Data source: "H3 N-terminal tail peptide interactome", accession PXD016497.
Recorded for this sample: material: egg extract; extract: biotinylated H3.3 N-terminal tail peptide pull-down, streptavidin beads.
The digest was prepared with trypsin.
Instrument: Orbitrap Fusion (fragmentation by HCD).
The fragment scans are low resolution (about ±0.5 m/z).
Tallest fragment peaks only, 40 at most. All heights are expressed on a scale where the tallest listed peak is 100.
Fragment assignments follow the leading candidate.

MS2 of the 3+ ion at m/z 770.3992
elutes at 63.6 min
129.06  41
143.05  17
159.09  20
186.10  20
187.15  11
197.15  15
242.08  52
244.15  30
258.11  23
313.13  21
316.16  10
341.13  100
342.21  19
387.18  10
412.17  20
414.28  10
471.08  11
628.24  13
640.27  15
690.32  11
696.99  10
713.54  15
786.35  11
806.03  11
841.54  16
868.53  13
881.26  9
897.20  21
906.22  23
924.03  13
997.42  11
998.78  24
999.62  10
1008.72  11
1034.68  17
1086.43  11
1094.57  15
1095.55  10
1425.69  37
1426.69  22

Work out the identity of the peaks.
y2 244.15
y3 341.13
y4 412.17
y6 640.27
y8 868.53
y9 997.42
y13 1425.69
y13²⁺ 713.54
y15²⁺ 806.03
y16²⁺ 841.54
y17²⁺ 906.22
y18²⁺ 998.78
y19²⁺ 1034.68
y19³⁺ 690.32
b2 143.05
b3 242.08
b4 313.13
b6 628.24
b11 1094.57
b15²⁺ 786.35
y1-H2O 129.06
imm(W) 159.09
b11 M+1 1095.55
y13 M+1 1426.69

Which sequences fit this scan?
- AAVAWEAGKPLSMEEVEVAPPK, 0.99

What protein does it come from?
S-(hydroxymethyl)glutathione dehydrogenase (adh5.L, Q4V813), residues 12 to 33 (other genes whose proteins hold it: 1).

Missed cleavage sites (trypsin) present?
Missed sites: 0.